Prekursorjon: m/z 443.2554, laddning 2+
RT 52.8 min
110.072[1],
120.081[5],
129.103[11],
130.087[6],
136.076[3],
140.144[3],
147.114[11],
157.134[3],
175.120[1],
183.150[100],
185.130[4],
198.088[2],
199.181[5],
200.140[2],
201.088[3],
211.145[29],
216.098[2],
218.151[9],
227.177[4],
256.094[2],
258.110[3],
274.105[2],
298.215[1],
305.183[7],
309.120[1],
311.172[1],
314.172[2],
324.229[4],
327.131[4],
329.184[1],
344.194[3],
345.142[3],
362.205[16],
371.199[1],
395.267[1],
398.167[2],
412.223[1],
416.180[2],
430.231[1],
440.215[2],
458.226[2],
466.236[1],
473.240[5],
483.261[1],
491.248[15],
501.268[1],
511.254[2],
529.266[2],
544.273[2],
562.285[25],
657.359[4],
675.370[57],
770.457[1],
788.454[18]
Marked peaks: y_1-H2O = 129.103, y_1-NH3 = 130.087, y_1 = 147.114, internal LA-CO = 157.134, a_2 = 183.150, internal LA = 185.130, internal GSA-H2O = 198.088, internal LL-CO = 199.181, y_2-H2O = 200.140, internal AE = 201.088, b_2 = 211.145, internal GSA = 216.098, y_2 = 218.151, internal LL = 227.177, internal EGS-H2O = 256.094, internal AEG = 258.110, internal EGS = 274.105, internal LLA = 298.215, y_3 = 305.183, internal LAE = 314.172, b_3 = 324.229, y_7-H2O++ = 329.184, y_4-H2O = 344.194, internal AEGS = 345.142, y_4 = 362.205, b_4 = 395.267, y_5-H2O = 473.240, y_5 = 491.248, y_6-H2O = 544.273, y_6 = 562.285, y_7-H2O = 657.359, y_7 = 675.370, y_8 = 788.454
Proposed sequence: PLLAEGSAK, toss-up, 50%; else PILAEGSAK, toss-up, 50%
These differ only by I and L, which have the same mass.
Measured neutral mass: 884.496 Da

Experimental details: Digestion protease: trypsin. Ions fragmented via HCD.